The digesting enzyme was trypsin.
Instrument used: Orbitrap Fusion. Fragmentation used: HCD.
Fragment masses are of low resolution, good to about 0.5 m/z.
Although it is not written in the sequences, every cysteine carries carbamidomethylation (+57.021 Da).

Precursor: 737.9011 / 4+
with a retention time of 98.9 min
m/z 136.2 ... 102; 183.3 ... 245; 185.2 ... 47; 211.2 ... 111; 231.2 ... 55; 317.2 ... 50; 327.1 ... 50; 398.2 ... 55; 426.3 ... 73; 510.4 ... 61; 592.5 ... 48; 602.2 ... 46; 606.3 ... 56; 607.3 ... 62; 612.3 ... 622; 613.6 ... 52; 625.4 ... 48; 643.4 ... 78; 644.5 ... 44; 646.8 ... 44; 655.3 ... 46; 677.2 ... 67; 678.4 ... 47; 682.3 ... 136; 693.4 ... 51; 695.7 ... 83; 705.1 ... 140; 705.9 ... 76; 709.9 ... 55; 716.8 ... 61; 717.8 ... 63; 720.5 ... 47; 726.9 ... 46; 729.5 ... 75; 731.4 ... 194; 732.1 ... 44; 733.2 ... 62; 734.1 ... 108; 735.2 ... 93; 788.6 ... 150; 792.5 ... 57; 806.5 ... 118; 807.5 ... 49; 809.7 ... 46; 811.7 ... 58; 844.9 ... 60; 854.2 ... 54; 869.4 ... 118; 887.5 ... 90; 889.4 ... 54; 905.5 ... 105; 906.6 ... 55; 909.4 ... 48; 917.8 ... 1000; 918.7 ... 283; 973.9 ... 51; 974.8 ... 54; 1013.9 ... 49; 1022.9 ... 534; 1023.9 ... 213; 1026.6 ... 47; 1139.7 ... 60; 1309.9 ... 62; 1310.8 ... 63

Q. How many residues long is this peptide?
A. 26 residues long.

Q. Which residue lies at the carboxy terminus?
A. Lysine (K)

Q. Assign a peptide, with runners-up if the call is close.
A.
1) LATELDYVPLPDNVVGLIHEEWKGIK (very high, 99%)

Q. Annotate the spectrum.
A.
136.2 → Imm-Y
185.2 → b2
317.2 → y3
510.4 → b5-H2O
612.3 → y16^3+
625.4 → b6-H2O
643.4 → b6
682.3 → y18^3+
705.1 → y12^2+
788.6 → b7-H2O
806.5 → b7
807.5 → b7 iso1
869.4 → y15^2+
887.5 → b8-H2O
905.5 → b8 or b17^2+
917.8 → y16^2+
1022.9 → y18^2+
1026.6 → y8
1139.7 → y9

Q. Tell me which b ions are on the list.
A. b2, b6 and b7.

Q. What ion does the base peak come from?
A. mz=917.8; ion=y16^2+; description=the last 16 residues (PDNVVGLIHEEWKGIK), charge 2+